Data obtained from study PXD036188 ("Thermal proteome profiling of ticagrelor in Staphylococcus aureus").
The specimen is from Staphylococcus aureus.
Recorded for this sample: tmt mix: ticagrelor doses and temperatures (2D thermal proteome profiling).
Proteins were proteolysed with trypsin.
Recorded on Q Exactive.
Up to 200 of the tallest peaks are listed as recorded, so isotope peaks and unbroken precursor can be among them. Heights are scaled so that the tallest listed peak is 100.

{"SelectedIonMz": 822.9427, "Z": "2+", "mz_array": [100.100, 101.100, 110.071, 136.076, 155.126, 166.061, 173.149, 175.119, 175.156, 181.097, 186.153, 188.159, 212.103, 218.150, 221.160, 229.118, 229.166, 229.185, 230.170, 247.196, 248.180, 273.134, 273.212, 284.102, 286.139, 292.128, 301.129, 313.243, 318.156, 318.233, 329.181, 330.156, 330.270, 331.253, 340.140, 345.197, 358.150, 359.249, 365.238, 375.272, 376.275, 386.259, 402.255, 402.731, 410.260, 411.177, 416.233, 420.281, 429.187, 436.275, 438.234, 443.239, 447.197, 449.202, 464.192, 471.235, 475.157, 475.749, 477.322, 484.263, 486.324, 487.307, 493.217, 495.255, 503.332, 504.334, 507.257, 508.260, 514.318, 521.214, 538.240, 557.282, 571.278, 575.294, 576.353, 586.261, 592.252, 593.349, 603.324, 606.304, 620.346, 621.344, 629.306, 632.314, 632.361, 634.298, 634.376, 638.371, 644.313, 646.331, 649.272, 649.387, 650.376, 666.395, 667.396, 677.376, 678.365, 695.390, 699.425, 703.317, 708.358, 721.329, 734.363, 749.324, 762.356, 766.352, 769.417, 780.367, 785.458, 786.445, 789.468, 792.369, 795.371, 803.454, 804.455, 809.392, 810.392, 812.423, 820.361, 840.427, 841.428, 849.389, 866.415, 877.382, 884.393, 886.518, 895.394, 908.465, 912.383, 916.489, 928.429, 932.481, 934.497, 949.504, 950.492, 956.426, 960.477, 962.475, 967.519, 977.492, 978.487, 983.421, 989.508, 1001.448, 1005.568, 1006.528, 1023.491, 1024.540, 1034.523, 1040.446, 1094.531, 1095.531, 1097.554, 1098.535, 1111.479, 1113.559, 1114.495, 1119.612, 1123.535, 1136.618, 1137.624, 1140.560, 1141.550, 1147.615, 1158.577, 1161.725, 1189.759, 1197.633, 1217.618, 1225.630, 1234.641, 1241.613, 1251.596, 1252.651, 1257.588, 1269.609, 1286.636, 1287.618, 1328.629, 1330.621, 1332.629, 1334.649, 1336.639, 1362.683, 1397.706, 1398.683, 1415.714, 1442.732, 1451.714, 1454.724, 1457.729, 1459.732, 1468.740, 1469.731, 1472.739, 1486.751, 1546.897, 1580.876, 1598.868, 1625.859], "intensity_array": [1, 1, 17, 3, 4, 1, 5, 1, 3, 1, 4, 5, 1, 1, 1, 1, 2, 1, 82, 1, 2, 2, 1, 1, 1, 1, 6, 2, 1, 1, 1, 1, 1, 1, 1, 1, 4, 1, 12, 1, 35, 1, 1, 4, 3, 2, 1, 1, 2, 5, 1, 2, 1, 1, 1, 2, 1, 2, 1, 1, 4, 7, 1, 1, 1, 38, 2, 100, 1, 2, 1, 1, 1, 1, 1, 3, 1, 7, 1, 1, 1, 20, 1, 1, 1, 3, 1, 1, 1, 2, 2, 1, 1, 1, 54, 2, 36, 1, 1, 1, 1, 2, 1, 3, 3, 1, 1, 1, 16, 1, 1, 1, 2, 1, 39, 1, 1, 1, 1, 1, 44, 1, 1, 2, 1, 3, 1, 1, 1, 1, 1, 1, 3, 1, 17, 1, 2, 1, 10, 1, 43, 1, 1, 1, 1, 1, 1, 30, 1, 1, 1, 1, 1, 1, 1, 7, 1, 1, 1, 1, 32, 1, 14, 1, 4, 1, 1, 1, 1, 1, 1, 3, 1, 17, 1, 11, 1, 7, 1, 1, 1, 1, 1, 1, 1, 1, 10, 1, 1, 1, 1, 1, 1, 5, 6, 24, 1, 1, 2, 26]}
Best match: [TMT6plex]-YDIGYHYQK[TMT6plex]
How sure: 0.99
Other candidates: none close
Modified residues: a TMT 6/10/11-plex tag on the N-terminus and a TMT 6/10/11-plex tag on K9 | Theoretical neutral mass: 1643.8713 Da | Precursor mass error: -0.3 ppm | Matched intensity: 74% | Bond coverage: 8 of 8 | Protein: Heme oxygenase (staphylobilin-producing) 2 (isdI, Q99X56) | Protein positions: 100-108 | Stretches of unproven order: none
Fragment matches:
110.071  H immonium
136.076  Y immonium
229.118  DI internal
230.170  cleaved tag
273.134  YH-CO internal
286.139  DIG internal
292.128  YQ internal
301.129  YH internal
358.150  GYH internal
359.249  y1-NH3
365.238  a1
376.275  y1
402.731  y4²⁺
429.187  HYQ internal
449.202  DIGY internal
464.192  YHY internal
471.235  IGYH internal
475.749  y5-NH3²⁺
484.263  y5²⁺
486.324  y2-H2O
487.307  y2-NH3
504.334  y2
508.260  b2
521.214  GYHY internal
571.278  b7²⁺
592.252  YHYQ internal
593.349  a3
621.344  b3
649.387  y3-H2O
650.376  y3-NH3
667.396  y3
678.365  b4
786.445  y4-H2O
804.455  y4
841.428  b5
950.492  y5-NH3
960.477  b6-H2O
967.519  y5
978.487  b6
1024.540  y6
1113.559  a7
1123.535  b7-H2O
1137.624  y7
1141.550  b7
1234.641  y8-H2O
1241.613  a8
1251.596  b8-H2O
1252.651  y8
1269.609  b8